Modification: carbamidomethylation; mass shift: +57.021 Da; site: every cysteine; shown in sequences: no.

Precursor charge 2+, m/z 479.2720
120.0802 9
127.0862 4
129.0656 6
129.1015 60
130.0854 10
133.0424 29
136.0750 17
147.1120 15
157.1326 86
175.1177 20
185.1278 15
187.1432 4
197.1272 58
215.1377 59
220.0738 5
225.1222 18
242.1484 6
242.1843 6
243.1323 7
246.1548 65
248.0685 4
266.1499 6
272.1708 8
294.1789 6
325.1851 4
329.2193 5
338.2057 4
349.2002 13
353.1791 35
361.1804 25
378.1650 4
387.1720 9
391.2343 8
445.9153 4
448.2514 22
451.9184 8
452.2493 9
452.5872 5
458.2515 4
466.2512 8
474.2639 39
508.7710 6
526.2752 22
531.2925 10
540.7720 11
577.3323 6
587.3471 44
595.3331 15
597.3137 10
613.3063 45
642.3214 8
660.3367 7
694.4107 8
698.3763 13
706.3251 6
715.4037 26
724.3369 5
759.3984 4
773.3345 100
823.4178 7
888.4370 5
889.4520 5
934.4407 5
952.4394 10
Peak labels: 246.1548 (y2); 215.1377 (a2); 587.3471 (y5); 474.2639 (y4); 353.1791 (b3-H2O); 715.4037 (y6); 361.1804 (y3); 175.1177 (y1); 225.1222 (b2-H2O); 349.2002 (y6-H2O++); 698.3763 (y6-NH3); 243.1323 (b2); 294.1789 (y5++)
Assignment: ELQILDAR [confident]
Elemental formula: C41H72N12O14; Calculated mass: 956.5291 Da; Precursor error: +0.4 ppm; Share of listed intensity explained: 34%; Cleavages seen: 6 of 7; From protein: Mediator of RNA polymerase II transcription subunit 15 (mdt-15, Q21955); Position in protein: 659-666; Species: Caenorhabditis elegans

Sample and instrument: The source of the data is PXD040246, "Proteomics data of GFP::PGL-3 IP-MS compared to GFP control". The biological material was derived from Caenorhabditis elegans. The sample: material: embryos; treatment: heat stress (26 °C); extract: GFP-Trap immunoprecipitation. For digestion, trypsin was used. Spectra from Orbitrap Exploris 480, fragmentation method HCD.